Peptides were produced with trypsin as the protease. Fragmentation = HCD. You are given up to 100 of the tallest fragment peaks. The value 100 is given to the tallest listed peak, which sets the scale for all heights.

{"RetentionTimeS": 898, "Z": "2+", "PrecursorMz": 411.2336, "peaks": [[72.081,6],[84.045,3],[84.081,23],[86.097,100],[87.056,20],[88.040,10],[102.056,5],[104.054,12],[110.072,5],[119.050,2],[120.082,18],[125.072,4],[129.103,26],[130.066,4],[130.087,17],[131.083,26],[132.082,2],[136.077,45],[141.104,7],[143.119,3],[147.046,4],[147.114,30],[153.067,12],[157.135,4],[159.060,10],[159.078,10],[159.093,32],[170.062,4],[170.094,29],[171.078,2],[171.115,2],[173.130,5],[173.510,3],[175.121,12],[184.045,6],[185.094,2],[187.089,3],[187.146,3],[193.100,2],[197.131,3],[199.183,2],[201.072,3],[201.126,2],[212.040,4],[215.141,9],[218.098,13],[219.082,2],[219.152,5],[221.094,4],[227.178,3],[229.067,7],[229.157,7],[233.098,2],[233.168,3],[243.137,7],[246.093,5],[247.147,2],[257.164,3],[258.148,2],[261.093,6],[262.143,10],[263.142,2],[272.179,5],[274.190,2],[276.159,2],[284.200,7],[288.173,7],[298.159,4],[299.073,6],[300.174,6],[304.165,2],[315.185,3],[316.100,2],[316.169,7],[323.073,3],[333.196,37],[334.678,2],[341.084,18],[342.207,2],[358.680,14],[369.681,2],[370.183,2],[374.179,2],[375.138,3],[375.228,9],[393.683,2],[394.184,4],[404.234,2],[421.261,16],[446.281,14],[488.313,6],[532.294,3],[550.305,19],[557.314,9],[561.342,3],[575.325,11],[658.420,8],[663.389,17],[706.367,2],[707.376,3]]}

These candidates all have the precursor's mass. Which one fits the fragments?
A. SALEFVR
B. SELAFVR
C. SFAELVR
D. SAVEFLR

Answer: A

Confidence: 99%
Annotation: [(175.121, "y1"), (274.190, "y2"), (421.261, "y3"), (550.305, "y4"), (663.389, "y5"), (159.078, "b2"), (257.164, "y2-NH3"), (404.234, "y3-NH3"), (532.294, "y4-H2O"), (131.083, "a2"), (72.081, "Imm-V"), (84.045, "Imm-E-H2O"), (86.097, "Imm-L/I"), (102.056, "Imm-E"), (120.082, "Imm-F")]